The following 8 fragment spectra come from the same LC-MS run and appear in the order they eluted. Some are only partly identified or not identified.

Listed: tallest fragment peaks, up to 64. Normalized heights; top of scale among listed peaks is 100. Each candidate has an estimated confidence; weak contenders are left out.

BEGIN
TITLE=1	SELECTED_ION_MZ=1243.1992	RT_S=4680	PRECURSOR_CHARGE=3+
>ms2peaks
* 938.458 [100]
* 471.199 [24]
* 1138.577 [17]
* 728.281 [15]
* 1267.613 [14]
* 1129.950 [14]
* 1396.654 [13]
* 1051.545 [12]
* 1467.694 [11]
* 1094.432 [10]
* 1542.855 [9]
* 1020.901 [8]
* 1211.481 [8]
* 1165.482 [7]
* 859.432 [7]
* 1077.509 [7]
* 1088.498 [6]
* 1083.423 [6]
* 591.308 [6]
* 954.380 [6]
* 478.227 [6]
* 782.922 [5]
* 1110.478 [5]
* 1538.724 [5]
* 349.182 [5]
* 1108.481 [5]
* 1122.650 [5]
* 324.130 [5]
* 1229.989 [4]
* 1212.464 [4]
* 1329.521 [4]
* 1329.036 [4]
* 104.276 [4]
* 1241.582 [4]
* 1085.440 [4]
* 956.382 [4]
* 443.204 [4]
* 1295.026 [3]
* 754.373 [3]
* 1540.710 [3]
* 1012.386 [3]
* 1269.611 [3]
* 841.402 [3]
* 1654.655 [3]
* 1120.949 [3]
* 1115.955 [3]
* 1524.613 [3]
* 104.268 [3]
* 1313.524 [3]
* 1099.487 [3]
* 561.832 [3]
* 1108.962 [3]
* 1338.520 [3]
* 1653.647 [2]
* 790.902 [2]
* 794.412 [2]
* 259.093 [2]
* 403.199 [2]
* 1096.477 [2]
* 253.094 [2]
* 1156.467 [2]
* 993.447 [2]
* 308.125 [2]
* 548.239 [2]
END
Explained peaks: 253.094 b2, 259.093 int EE, 324.130 b3, 349.182 y3, 443.204 a4, 471.199 b4, 478.227 y4, 591.308 y5, 728.281 b6, 754.373 y6, 841.402 y7, 938.458 y8, 954.380 b8, 956.382 b16^2, 1012.386 b17-NH3^2, 1020.901 b17^2, 1051.545 y9, 1083.423 b9, 1085.440 b18-H2O^2, 1094.432 b18^2, 1120.949 b19-H2O^2, 1129.950 b19^2, 1138.577 y10, 1156.467 b20-H2O^2, 1165.482 b20^2, 1211.481 b10, 1229.989 b21^2, 1267.613 y11, 1329.036 b23-H2O^2, 1329.521 b23-NH3^2, 1396.654 y12, 1467.694 y13, 1524.613 b13, 1538.724 y14, 1653.647 b14, 1654.655 b14 M+1
Peptide call: HDAFPC[+57.0215]PEEQGQQEEEEFAAEESLPSYLESSR picked at isotope +2 (near certain)
Share of listed intensity explained: 76% | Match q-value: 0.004

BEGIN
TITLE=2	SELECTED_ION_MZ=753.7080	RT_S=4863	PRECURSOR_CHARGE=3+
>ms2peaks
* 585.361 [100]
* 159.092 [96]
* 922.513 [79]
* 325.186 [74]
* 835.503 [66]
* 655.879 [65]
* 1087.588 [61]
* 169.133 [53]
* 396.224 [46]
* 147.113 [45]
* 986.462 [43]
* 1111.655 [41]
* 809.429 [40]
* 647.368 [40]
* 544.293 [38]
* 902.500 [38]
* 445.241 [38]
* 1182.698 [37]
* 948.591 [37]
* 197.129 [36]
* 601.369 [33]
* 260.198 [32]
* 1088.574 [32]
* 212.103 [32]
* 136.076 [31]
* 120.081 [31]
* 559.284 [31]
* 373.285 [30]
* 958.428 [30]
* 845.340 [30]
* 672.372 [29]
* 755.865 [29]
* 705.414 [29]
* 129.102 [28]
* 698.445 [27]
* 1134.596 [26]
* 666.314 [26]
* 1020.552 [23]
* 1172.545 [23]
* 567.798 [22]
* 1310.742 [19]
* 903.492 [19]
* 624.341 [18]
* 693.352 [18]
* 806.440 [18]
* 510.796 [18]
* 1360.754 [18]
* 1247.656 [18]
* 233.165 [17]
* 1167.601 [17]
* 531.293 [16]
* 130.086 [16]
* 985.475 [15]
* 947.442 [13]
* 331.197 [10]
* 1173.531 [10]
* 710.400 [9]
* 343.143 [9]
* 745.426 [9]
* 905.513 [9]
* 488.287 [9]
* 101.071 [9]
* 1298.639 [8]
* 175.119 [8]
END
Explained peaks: no ion series assigned
Peptide call: none found

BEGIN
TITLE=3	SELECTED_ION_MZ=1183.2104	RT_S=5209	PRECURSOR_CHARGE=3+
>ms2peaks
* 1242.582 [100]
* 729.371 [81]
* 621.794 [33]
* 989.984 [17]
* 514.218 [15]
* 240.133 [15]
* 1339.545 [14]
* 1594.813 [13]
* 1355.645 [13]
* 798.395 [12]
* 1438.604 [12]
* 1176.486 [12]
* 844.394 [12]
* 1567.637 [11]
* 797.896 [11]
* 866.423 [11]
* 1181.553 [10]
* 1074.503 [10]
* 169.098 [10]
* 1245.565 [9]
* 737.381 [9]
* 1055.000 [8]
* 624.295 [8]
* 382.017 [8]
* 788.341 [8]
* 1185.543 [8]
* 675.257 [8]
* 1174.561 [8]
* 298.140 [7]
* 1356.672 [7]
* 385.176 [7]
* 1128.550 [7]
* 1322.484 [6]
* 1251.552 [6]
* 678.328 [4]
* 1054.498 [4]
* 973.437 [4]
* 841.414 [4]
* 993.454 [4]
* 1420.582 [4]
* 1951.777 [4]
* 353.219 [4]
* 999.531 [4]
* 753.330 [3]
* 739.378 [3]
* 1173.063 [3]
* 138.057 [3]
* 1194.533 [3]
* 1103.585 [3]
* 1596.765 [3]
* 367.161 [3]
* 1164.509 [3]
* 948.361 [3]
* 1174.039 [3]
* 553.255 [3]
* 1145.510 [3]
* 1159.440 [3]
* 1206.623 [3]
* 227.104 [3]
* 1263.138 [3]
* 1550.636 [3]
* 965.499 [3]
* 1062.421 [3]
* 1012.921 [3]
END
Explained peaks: 169.098 int PA, 227.104 int EP, 240.133 int PAA, 298.140 int PEA, 353.219 int PAAL, 621.794 y11^2, 675.257 b7, 678.328 y12^2, 729.371 y6, 788.341 b8, 797.896 y15^2, 798.395 y15^2 M+1, 841.414 y16^2, 844.394 y7, 948.361 b9, 973.437 y8, 989.984 y19^2, 1054.498 y20^2, 1055.000 y20^2 M+1, 1074.503 y9, 1145.510 y10, 1159.440 b11-NH3, 1176.486 b11, 1242.582 y11, 1339.545 b12, 1355.645 y12, 1420.582 b13-H2O, 1438.604 b13, 1550.636 b14-NH3, 1567.637 b14, 1594.813 y15
Peptide call: DSNSGDVLC[+57.0215]DLYVEPEASPAALPATEDPPC[+57.0215]LSR picked at isotope +2 (near certain)
Share of listed intensity explained: 71% | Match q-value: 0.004

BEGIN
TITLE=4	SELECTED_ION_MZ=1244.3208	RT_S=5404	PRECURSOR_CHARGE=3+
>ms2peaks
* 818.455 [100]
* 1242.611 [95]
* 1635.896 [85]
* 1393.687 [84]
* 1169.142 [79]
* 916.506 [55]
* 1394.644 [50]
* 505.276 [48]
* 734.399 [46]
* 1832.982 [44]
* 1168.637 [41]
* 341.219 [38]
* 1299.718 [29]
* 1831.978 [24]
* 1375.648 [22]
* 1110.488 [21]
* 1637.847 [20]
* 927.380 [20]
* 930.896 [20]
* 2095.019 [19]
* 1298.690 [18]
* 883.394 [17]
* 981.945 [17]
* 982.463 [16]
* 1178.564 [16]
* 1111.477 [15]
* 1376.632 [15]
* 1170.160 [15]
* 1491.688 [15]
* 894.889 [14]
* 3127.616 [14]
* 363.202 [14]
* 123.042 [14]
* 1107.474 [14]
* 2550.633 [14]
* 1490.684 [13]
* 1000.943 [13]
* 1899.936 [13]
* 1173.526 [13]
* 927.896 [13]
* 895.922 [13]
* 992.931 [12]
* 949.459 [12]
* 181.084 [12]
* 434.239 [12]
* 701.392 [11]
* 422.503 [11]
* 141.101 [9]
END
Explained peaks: 341.219 y3, 363.202 int PPPA, 434.239 int PPPAA, 505.276 int PPPAAA, 734.399 y15^2, 818.455 y17^2, 916.506 y19^2, 949.459 b18^2, 1168.637 y25^2, 1169.142 y25^2 M+1, 1375.648 b12-H2O, 1376.632 b12-NH3, 1393.687 b12, 1635.896 y17
Peptide call: KGEDLDFWLSTTPPPAAAPVPAPSTEGLAASIVTPPK picked at isotope +2 (toss-up)

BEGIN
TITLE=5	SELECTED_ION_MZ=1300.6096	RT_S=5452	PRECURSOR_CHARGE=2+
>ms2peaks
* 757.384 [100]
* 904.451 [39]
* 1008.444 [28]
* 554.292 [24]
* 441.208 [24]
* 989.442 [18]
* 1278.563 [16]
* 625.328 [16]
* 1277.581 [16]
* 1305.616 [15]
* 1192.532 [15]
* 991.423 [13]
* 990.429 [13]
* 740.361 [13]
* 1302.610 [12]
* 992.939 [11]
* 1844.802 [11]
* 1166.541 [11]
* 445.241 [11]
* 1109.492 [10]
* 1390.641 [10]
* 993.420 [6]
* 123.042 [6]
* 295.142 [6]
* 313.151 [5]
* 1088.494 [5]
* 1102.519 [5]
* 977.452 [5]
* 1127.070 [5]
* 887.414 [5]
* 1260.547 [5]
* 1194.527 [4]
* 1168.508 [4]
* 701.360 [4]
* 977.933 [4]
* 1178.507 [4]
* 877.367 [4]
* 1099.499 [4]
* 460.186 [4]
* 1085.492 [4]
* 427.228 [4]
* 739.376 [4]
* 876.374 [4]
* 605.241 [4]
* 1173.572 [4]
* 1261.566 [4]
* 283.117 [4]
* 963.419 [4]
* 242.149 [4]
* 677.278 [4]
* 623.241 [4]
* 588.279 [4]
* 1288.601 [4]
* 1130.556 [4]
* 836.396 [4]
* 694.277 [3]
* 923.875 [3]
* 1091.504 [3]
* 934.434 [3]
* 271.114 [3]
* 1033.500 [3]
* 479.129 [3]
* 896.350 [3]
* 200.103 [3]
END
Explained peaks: 200.103 int AQ, 242.149 int QI, 295.142 int PSQ-H2O, 313.151 int PSQ, 427.228 y4-H2O, 441.208 int PSQQ, 445.241 y4, 460.186 b4, 554.292 int PSQQI, 605.241 b5-H2O, 623.241 b5, 625.328 int PSQQIA, 694.277 b6, 739.376 y7-H2O, 740.361 y7-NH3, 757.384 y7, 887.414 y8-NH3, 904.451 y8, 990.429 b9-H2O, 991.423 b9-NH3, 1008.444 b9, 1109.492 b10, 1178.507 b11-H2O, 1192.532 y10, 1277.581 b12-H2O, 1278.563 b12-NH3, 1288.601 y11-NH3, 1305.616 y11
Peptide call: EMAQYASNITSVLC[+57.0215]QFPSQQIAN (very likely)
Precursor error: -0.0 ppm | Share of listed intensity explained: 67% | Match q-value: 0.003 | Peptide ends: one end was not made by the enzyme

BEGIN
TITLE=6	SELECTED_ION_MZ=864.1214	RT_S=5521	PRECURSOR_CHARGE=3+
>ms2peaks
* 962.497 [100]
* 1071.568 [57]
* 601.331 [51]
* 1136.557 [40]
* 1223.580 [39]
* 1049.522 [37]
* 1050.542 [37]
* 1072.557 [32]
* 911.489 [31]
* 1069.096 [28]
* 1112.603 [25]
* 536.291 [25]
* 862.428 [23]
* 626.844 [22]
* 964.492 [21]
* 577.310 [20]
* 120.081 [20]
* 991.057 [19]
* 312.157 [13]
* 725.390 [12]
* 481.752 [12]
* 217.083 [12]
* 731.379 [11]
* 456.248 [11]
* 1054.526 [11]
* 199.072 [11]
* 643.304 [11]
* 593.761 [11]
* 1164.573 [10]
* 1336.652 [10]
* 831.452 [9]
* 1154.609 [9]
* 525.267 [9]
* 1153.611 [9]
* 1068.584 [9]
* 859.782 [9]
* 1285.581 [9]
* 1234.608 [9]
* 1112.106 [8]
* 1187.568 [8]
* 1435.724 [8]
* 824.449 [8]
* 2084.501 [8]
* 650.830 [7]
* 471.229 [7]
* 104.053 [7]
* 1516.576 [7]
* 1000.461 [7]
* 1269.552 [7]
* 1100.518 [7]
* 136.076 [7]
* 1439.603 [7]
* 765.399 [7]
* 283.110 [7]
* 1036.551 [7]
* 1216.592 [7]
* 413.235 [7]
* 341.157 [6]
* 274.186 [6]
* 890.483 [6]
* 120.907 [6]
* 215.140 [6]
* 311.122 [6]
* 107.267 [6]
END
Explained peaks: 136.076 Y immonium, 199.072 b2-H2O, 217.083 b2, 274.186 y2, 312.157 b3-H2O, 481.752 y8^2, 525.267 y9^2, 601.331 y5, 824.449 y15^2, 962.497 y8, 1036.551 b10-H2O, 1049.522 y9, 1054.526 b10, 1072.557 y20-H2O^2, 1136.557 y10, 1153.611 b11, 1154.609 b11 M+1, 1223.580 y11, 1336.652 y12, 1435.724 y13
Peptide call: ESLPSDVVNLVVLSSSPTYPTEVR picked at isotope +2 (very likely)
Share of listed intensity explained: 43% | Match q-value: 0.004

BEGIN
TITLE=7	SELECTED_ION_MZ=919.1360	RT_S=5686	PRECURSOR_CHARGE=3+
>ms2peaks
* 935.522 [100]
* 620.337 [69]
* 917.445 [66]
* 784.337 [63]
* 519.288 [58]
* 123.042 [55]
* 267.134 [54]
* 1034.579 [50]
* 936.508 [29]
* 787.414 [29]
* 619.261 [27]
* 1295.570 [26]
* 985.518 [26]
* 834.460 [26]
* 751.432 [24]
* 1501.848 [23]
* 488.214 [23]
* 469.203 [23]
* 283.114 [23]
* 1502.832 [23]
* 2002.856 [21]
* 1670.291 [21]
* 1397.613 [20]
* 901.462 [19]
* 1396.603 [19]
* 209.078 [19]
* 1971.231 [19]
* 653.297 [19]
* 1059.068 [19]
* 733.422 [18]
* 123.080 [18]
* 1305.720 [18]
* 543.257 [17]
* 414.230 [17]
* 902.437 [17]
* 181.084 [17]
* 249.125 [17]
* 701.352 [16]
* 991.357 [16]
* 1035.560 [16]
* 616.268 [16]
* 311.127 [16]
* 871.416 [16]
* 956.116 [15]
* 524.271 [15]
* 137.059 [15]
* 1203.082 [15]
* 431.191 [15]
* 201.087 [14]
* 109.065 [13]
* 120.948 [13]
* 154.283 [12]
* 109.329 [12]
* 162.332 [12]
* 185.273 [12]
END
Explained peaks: 469.203 int PENQ, 488.214 b4-H2O, 519.288 y5, 619.261 b5-H2O, 620.337 y6, 733.422 y7, 751.432 y15^2, 784.337 b6, 834.460 y8, 935.522 y9, 985.518 y19^2, 1034.579 y10, 1059.068 y20^2, 1305.720 y13, 1501.848 y15
Peptide call: EQTFMFPENQPVGTLVTTITGSSLR picked at isotope +2 (very likely)
Share of listed intensity explained: 41% | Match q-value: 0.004

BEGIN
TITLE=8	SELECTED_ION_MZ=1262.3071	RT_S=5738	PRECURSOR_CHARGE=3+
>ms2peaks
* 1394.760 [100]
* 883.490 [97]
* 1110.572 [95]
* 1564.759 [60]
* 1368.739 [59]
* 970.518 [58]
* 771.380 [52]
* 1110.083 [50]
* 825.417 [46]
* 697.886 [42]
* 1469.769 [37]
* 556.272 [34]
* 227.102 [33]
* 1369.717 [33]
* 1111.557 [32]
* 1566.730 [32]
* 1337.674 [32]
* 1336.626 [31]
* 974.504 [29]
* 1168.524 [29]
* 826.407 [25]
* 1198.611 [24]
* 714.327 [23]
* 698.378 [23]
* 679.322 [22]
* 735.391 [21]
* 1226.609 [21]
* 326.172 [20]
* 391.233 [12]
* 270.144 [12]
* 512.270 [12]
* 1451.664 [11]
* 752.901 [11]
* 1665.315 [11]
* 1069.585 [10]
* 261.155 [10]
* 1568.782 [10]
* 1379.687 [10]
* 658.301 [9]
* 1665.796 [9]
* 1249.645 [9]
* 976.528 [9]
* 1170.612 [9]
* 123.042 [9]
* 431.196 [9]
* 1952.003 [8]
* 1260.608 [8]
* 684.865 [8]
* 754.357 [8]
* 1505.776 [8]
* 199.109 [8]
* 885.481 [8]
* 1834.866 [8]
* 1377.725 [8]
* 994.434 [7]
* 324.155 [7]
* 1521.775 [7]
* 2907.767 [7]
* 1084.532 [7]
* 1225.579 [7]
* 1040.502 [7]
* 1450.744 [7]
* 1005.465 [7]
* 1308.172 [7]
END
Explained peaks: 261.155 y2, 270.144 int PAT, 324.155 int PEP, 326.172 b3, 391.233 int PPPV, 512.270 int PVEVS, 556.272 int PSATAQ, 697.886 y13^2, 714.327 int PPPVC[+57.0215]Y, 752.901 y14-H2O^2, 883.490 y8, 970.518 y9, 1005.465 b9, 1069.585 y10, 1110.083 y22^2, 1168.524 b10, 1198.611 y11, 1308.172 y25^2, 1377.725 y13-NH3, 1394.760 y13, 1451.664 b12, 1505.776 y14-NH3, 1564.759 b13
Peptide call: DIPEPPPVC[+57.0215]YPWLPATPSATAQPVEVSPPDSLLNK picked at isotope +2 (very likely)
Share of listed intensity explained: 44% | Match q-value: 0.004

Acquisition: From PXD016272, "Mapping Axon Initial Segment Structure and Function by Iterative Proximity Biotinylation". The sample was prepared from Rattus norvegicus. Sample details: strain: Sprague-Dawley; material: primary hippocampal neurons; extract: streptavidin pull-down of biotinylated proteins. Digested with trypsin. MS/MS fragmentation: HCD.